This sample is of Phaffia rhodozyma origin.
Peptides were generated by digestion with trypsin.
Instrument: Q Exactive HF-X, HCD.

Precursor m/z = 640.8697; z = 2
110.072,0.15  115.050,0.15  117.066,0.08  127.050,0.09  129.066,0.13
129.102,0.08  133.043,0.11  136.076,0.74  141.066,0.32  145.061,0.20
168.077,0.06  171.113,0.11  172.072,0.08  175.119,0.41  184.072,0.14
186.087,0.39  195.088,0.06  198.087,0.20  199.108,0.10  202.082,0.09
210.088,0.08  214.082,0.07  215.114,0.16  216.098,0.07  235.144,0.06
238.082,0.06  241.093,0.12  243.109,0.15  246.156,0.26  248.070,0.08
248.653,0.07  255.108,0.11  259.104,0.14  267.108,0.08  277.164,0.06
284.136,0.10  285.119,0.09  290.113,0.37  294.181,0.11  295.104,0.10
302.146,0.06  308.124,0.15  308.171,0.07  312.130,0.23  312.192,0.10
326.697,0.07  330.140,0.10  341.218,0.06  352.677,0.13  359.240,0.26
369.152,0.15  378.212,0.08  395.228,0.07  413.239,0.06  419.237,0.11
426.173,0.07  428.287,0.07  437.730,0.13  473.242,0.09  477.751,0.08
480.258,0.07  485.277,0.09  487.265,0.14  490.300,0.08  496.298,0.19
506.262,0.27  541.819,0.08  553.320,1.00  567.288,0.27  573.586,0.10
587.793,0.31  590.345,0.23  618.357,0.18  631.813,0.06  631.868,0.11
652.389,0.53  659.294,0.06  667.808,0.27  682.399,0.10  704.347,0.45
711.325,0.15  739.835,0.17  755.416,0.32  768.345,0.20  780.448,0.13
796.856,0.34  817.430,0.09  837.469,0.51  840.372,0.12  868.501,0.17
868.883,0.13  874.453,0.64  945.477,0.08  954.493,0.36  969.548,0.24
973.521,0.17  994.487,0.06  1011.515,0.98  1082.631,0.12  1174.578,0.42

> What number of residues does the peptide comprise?
11 amino acid residues.

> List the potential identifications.
TPLTLHQTLTR
ID confidence: 0.99

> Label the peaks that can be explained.
110.072 → Imm-H
171.113 → a2
175.119 → y1
199.108 → b2
294.181 → b3-H2O
312.192 → b3
378.212 → y6^2
395.228 → b4-H2O
413.239 → b4
485.277 → y8^2
490.300 → y4
541.819 → y9^2
590.345 → y10^2
618.357 → y5
631.868 → prec-H2O^2
755.416 → y6
868.501 → y7
969.548 → y8
1082.631 → y9

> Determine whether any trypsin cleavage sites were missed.
No, none.

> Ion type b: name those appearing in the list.
b2, b3 and b4.